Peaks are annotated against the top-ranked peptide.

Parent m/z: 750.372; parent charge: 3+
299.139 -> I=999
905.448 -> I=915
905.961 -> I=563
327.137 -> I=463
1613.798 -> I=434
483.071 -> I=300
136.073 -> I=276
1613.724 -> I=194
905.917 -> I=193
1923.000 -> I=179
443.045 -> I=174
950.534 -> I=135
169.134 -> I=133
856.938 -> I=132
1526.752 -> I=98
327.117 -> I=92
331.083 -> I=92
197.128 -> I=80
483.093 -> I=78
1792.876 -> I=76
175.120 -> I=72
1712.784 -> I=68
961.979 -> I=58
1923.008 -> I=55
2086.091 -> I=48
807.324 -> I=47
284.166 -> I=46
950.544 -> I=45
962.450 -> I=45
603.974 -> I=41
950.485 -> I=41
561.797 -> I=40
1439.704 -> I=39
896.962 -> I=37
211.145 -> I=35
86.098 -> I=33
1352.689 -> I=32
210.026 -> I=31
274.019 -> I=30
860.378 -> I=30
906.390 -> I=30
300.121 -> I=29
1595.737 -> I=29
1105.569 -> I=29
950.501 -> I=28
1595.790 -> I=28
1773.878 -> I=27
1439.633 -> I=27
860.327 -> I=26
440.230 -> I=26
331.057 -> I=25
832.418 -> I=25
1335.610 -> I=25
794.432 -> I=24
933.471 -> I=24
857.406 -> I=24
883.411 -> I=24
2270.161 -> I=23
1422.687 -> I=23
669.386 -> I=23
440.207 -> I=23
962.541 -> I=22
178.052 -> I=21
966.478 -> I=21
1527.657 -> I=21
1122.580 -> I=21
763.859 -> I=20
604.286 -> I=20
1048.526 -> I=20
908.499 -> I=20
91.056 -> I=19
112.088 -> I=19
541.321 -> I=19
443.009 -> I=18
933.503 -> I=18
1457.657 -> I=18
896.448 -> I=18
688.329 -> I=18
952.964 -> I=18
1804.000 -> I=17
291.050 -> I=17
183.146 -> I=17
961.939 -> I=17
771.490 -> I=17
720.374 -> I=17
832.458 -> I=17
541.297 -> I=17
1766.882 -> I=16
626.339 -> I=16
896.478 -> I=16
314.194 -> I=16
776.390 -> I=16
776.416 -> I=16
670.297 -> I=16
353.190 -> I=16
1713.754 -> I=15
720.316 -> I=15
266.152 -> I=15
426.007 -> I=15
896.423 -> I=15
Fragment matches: 299.14 a(2); 905.45 y(16)++; 905.96 y(16)++ isotope; 327.14 b(2); 136.07 imm. Y; 1613.72 y(14); 1923.00 y(17); 169.13 internal PV-CO; 856.94 y(15)++; 1526.75 y(13); 197.13 internal PV; 1792.88 y(16)-NH3; 175.12 y(1); 1712.78 y(15); 961.98 y(17)++; 2086.09 y(18); 284.17 internal PVS; 603.97 y(16)+++; 561.80 y(9)++; 1439.70 y(12); 896.96 y(16)-NH3++; 211.15 internal LP; 86.10 imm. L/I; 1352.69 y(11); 1595.74 y(14)-H2O; 1105.57 y(9)-NH3; 950.50 y(7); 1335.61 y(11)-NH3; 1422.69 y(12)-NH3; 669.39 y(5)-NH3; 440.21 b(3); 1122.58 y(9); 763.86 y(13)++; 1048.53 y(8)-NH3; 112.09 imm. R-NH3; 541.32 y(4)-NH3; 933.50 y(7)-NH3; 952.96 y(17)-H2O++; 720.37 y(12)++; 832.46 y(6)-NH3; 314.19 y(2)-NH3; 266.15 internal PVS-H2O; 896.42 y(16)-H2O++
Candidates, best first:
1) YYLPVSSSTEGDTYQNLRR - 0.99
PTMs: none
Elemental formula: C98H149N27O34
Calculated mass: 2248.0760 Da
Explained intensity: 65%
Bonds covered: 11 of 18
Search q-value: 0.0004
Observed mass: 2248.094 Da
Order taken from the database: T9-E10, G11-D12, T13-R18

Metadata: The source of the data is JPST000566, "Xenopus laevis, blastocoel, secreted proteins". The sample comes from Xenopus laevis. NanoLC-MS/MS with miniaturized spray columns on Orbitrap Fusion Lumos, TripleTOF 5600 or Q Exactive. Proteolysis was carried out with trypsin.